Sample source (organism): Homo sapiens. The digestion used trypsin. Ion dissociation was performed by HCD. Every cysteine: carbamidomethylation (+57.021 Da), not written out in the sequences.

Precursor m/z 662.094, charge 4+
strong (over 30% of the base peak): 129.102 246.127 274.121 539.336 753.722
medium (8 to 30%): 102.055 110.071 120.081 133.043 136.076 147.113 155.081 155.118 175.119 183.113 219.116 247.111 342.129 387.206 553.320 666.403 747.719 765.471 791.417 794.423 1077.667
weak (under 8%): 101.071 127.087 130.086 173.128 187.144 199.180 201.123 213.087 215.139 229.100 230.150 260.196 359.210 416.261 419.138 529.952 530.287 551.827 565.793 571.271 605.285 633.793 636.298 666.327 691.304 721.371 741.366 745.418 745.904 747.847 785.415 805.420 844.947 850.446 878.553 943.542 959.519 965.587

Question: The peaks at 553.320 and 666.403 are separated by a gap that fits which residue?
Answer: The gap amounts to 113.083; the matching residue is leucine or isoleucine (L/I) at residue mass 113.084.

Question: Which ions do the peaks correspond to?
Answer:
  246.13 a2
  274.12 b2
  753.72 y20(3+)
  794.42 y14(2+)
  110.07 imm(H)
  387.21 b3
  791.42 y21(3+)
  175.12 y1
  666.40 y5
  133.04 a1
  553.32 y4
  102.06 imm(E)
  765.47 y6
  183.11 internal-SL-H2O
  342.13 internal-PN[Deamidated]E
  155.08 internal-PG
  173.13 internal-SL-CO
  965.59 y8
  721.37 y19(3+)
  844.95 y15(2+)
  878.55 y7
  551.83 y9(2+)
  213.09 internal-PN[Deamidated]
  530.29 y14(3+) iso1
  201.12 internal-SL
  571.27 internal-PN[Deamidated]ETK
  529.95 y14(3+)
  359.21 a3
  127.09 internal-PG-CO
  230.15 internal-TK
  785.42 y14-H2O(2+)
  101.07 imm(Q)
  745.90 y13(2+)
  416.26 y3
  959.52 y17(2+)

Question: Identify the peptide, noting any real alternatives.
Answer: CIIPN[Deamidated]ETKTPGAMEHSLVLHQLR (95%)

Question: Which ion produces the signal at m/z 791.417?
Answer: For m/z 791.417, the assignment is y21(3+): the last 21 residues (IPNETKTPGAMEHSLVLHQLR), charge 3+.

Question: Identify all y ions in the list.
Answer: y1, y3, y4, y5, y6, y7, y8, y9, y13, y14, y15, y17, y19, y20 and y21.